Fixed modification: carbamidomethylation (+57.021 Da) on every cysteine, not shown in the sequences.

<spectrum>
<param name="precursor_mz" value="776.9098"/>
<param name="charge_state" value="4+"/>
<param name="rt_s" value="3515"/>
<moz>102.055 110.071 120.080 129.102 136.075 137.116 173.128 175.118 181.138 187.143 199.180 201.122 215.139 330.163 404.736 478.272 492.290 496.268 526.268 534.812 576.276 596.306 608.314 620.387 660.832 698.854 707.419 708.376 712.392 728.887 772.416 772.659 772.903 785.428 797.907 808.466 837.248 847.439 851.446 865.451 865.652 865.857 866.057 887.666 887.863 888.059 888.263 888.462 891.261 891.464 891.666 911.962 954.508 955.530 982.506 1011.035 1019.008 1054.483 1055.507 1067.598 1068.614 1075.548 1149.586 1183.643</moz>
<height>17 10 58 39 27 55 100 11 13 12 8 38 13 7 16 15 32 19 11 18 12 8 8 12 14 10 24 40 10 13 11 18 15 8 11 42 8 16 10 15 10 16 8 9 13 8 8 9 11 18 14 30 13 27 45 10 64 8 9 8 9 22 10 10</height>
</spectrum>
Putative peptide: IHAREIFDSRGNPTVEVDLFTSKGLFR
Conf.: near certain
Chemical formula: C139H218N40O41; Calculated mass: 3103.6203 Da; Mass error: -3.3 ppm; Explained intensity: 62%; Order taken from the database: I1-D8, S9-N12, P13-T14, G24-F26
Peak labels: 173.128 (int. TV-CO) | 1019.008 (b18++) | 120.080 (Imm-F) | 982.506 (b8+) | 808.466 (y7+) | 708.376 (y19+++) | 201.122 (int. TV) | 492.290 (y4+) | 911.962 (b16++) | 955.530 (y8+) | 707.419 (y6+) | 1075.548 (b19++) | 772.659 (prec-NH3++++) | 534.812 (y9++) | 102.055 (Imm-E) | 404.736 (y7++) | 847.439 (b15++) | 772.903 (prec-NH3++++ isotope) | 478.272 (y8++) | 954.508 (a8+) | 620.387 (y5+) | 175.118 (y1+) | 797.907 (b14++) | 526.268 (b9-H2O++) | 110.071 (Imm-H) | 1183.643 (y10+) | 698.854 (b12++) | 1068.614 (y9+) | 608.314 (b16+++) | 330.163 (int. TVE)

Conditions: Organism(s): Homo sapiens. Sample details: material: cell lysate; method: SILAC, Q Exactive; silac pair: MCF-10A vs MCF-7. The enzyme used for digestion was trypsin. Which fragmentation method? HCD.